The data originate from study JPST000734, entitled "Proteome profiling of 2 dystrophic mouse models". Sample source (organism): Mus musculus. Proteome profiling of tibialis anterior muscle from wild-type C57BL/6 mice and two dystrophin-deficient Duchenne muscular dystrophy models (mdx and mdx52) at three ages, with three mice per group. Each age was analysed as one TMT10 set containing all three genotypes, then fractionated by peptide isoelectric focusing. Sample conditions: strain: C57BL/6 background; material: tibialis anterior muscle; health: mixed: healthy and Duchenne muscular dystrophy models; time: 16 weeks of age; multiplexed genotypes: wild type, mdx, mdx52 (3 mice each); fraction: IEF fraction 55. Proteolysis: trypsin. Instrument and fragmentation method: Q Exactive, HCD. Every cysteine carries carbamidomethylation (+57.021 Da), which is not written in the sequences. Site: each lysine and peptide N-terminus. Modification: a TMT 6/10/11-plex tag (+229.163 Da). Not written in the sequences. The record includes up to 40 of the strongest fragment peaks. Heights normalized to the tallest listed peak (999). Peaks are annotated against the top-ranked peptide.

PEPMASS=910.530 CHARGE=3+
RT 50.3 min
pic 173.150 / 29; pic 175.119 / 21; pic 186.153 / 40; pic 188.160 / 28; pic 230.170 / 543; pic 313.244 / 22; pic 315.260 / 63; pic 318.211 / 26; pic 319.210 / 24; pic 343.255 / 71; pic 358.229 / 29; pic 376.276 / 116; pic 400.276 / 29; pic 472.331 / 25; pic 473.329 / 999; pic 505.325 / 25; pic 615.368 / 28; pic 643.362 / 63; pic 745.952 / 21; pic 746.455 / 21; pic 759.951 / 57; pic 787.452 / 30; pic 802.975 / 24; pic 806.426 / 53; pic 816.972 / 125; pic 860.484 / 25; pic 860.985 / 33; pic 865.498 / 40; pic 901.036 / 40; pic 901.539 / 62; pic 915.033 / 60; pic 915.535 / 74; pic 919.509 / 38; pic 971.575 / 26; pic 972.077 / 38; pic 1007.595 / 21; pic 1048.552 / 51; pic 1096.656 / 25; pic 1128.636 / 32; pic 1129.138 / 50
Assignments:
y1+ +K: 376.28
y2+ +P: 473.33
y5+ +AQD: 787.45
y8+ +PVI: 1096.66
b1+ +I: 343.26
b2+ +G: 400.28
b5+ +GGE: 643.36
b6+ +Y: 806.43
b7+ +I: 919.51
b8+ +E: 1048.55
b10++ +LK: 759.95
b11++ +N: 816.97
b12++ +P: 865.50
b13++ +V: 915.03
b14++ +I: 971.58
b17++ +AQD: 1128.64
a1+: 315.26
a5+: 615.37
cleaved tag: 230.17
b13++ isotope: 915.54
b14++ isotope: 972.08
b17++ isotope: 1129.14
Putative peptide: IGGGEYIELKNPVIAQDPK via the M+1 peak [0.90]
Monoisotopic mass: 2727.5780 Da; Matched intensity: 83%; Cleavages seen: 13 of 18; Species: Mus musculus; Precursor neutral mass: 2728.568 Da (M+1 peak)